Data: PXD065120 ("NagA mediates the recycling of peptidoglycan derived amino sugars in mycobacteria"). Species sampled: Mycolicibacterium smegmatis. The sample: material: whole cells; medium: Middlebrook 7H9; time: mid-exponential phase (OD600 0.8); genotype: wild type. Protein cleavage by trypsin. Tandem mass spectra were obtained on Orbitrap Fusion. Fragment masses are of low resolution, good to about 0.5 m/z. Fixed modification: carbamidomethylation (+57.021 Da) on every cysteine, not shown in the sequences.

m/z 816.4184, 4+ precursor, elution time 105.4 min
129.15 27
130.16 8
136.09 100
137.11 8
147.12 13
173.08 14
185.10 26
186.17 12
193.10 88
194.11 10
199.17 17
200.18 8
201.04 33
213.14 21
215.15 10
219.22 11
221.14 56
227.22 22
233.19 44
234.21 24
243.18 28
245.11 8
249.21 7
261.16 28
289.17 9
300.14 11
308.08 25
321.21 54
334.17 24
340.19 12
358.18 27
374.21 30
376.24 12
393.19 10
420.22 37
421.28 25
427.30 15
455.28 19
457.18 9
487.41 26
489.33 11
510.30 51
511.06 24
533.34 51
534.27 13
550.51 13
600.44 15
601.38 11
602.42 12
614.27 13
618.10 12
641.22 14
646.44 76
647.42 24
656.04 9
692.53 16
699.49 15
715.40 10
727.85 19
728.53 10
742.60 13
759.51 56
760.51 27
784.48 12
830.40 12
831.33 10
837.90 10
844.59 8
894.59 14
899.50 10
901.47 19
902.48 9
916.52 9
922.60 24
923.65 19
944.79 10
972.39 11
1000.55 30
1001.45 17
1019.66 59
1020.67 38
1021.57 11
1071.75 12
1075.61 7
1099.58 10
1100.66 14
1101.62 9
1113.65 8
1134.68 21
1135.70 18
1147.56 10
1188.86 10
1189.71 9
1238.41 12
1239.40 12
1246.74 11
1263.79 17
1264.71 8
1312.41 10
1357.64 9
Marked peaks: 129.15 y1-H2O, 136.09 imm. Y, 147.12 y1, 193.10 a2, 221.14 b2, 234.21 y2, 321.21 y3, 334.17 b3, 420.22 y4, 510.30 y9++, 533.34 y5, 534.27 y5 13C, 646.44 y6, 647.42 y6 13C, 759.51 y7, 760.51 y7 13C, 894.59 b16++, 922.60 y8, 1000.55 b18++, 1019.66 y9, 1020.67 y9 13C, 1075.61 a10, 1113.65 b20-H2O++, 1134.68 y10, 1135.70 y10 13C, 1188.86 y21++, 1238.41 y22++, 1263.79 y11, 1264.71 y11 13C
Putative peptide: GYISGYFVTDAERQEAVLEDPYILLVSSK
Reliability: 99%
Mods: none
Formula: C149H228N34O48
Cleavages seen: 16 of 28
Protein match: Chaperonin GroEL 2 (groEL2, A0QQU5)
Taxon: Mycolicibacterium smegmatis
Observed mass: 3261.644 Da
Residues the ladder does not order: G1-Y2, S4-F7, T9-A16, V17-L18